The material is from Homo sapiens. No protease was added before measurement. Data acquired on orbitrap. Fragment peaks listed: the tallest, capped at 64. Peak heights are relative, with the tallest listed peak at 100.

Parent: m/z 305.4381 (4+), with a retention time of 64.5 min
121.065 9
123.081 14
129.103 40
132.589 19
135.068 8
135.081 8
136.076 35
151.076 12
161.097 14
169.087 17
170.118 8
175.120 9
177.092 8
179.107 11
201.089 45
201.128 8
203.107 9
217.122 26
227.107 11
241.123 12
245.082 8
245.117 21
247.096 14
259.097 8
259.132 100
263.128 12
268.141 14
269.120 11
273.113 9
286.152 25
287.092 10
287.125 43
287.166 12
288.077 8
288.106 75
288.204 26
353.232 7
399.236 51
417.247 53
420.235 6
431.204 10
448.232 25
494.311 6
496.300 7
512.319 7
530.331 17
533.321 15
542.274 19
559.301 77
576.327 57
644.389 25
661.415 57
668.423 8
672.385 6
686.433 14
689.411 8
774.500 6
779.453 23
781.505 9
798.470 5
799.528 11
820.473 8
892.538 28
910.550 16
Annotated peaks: 288.204 -> y2 +RL, 417.247 -> y3 +E, 530.331 -> y4 +L, 576.327 -> b4, 689.411 -> b5 +I, 399.236 -> y3-H2O, 512.319 -> y4-H2O, 781.505 -> y6-H2O, 910.550 -> y7-NH3, 559.301 -> b4-NH3, 672.385 -> b5-NH3, 661.415 -> a5, 448.232 -> internal YQR, 136.076 -> immonium Y
Best hit: KYQRILERL
Assignment confidence: very strong, 99%
Close rivals: -
Modified residues: none; Precursor error: -0.9 ppm; Bond coverage: 4 of 8; From protein: Dynamin-like GTPase OPA1, mitochondrial (OPA1, O60313); Species: Homo sapiens; Measured neutral mass: 1217.723 Da; Stretches of unproven order: K1-R4, R8-L9